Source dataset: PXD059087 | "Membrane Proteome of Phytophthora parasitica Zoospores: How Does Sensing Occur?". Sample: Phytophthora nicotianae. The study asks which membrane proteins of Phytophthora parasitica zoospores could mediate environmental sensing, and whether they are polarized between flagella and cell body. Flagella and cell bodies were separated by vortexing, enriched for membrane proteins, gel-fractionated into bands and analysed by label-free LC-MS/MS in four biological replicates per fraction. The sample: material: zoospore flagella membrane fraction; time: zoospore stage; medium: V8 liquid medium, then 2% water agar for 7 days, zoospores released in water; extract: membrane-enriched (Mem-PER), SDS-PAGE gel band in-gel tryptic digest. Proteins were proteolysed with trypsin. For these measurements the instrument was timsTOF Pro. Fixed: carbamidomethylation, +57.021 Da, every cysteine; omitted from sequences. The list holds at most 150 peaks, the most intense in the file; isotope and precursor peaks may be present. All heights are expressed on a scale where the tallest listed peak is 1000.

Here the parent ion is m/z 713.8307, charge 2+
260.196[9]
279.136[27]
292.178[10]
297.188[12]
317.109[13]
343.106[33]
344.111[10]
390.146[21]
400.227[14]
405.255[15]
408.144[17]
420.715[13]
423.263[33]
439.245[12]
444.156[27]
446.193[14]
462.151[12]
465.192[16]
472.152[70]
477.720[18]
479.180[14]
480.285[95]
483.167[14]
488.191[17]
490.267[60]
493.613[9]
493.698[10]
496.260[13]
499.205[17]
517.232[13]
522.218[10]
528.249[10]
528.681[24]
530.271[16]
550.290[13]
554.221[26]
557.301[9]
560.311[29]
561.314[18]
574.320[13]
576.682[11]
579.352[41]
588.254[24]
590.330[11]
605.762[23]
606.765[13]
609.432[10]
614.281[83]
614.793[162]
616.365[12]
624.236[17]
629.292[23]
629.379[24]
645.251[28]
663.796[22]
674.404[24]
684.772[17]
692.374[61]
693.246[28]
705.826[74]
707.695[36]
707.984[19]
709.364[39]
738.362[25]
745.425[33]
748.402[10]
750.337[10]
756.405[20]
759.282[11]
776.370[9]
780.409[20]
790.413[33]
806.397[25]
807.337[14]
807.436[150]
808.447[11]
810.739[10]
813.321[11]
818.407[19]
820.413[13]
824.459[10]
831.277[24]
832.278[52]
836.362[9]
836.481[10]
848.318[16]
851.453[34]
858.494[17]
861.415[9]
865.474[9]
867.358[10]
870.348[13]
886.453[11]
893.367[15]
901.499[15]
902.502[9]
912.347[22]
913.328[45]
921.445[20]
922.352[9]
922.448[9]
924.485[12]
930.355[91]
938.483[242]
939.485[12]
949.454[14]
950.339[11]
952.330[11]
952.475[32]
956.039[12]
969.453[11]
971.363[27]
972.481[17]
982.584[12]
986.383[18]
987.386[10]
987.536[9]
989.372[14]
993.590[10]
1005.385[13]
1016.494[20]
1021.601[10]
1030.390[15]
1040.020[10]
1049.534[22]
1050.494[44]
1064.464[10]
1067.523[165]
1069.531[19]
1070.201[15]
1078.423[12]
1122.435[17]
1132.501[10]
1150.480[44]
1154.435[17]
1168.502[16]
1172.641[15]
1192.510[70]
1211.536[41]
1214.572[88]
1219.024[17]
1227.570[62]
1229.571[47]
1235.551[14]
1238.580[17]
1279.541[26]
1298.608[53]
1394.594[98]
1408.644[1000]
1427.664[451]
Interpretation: QACEMNNVGYIK
Assignment confidence: 99%
Elemental formula: C59H95N17O20S2
Error: +6.1 ppm
Matched intensity: 25%
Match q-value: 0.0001
Neutral mass: 1425.647 Da
Residues the ladder does not order: I11-K12
Labelled peaks:
260.20	y2
343.11	b3-NH3
344.11	b3-NH3 isotope
405.26	y3-H2O
423.26	y3
472.15	b4-NH3
480.29	y4
579.35	y5
605.76	y10-NH3++
614.28	y10++
790.41	y7-NH3
807.44	y7
831.28	b7-NH3
848.32	b7
921.45	y8-NH3
922.45	y8-NH3 isotope
930.36	b8-NH3
938.48	y8
939.49	y8 isotope
986.38	b9-H2O
987.39	b9-H2O isotope
1049.53	y9-H2O
1050.49	y9-NH3
1067.52	y9
1227.57	y10
1298.61	y11